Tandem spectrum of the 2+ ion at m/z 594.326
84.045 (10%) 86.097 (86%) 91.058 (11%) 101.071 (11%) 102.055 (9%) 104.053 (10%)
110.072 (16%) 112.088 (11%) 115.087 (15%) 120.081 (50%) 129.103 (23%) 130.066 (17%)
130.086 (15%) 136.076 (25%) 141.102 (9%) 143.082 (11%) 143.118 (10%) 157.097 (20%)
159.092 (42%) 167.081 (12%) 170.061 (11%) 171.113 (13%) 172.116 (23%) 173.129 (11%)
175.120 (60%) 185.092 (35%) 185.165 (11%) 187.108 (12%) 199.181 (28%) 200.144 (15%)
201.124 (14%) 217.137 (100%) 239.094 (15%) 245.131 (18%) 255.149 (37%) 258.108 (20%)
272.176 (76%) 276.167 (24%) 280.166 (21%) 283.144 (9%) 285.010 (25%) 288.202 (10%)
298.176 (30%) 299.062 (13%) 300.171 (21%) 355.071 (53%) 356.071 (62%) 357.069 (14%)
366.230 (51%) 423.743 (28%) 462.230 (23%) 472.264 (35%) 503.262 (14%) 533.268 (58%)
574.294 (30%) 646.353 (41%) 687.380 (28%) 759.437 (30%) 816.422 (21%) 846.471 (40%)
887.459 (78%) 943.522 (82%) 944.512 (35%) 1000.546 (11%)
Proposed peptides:
1) MIPSLLAGETR (prob. 99%)
Calculated monoisotopic mass: 1186.6380 Da
Explained intensity: 39%
Backbone bonds with an ion: 8 of 10
From protein: Helicase (FRAAL6330, Q0RC74)
Position in protein: 1-11
Taxon: Frankia alni
Residues the ladder does not order: M1-I2, G8-E9
Assigned peaks: 175.120 -> y1 | 276.167 -> y2 | 462.230 -> y4 | 533.268 -> y5 | 646.353 -> y6 | 759.437 -> y7 | 846.471 -> y8 | 943.522 -> y9 | 472.264 -> y9²⁺ | 245.131 -> b2 | 217.137 -> a2 | 258.108 -> int(AGE) | 280.166 -> int(IPS-H2O) | 298.176 -> int(IPS) | 84.045 -> imm. E-H2O | 86.097 -> imm. L/I | 102.055 -> imm. E | 104.053 -> imm. M | 112.088 -> imm. R-NH3

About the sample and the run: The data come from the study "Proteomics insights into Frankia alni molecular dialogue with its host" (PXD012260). The origin of the sample is Frankia alni ACN14a. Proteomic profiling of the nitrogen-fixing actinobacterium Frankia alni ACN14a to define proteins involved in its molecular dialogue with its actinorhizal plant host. Sample conditions: strain: ACN14a. Digestion of the proteins employed trypsin. Acquired on Q Exactive.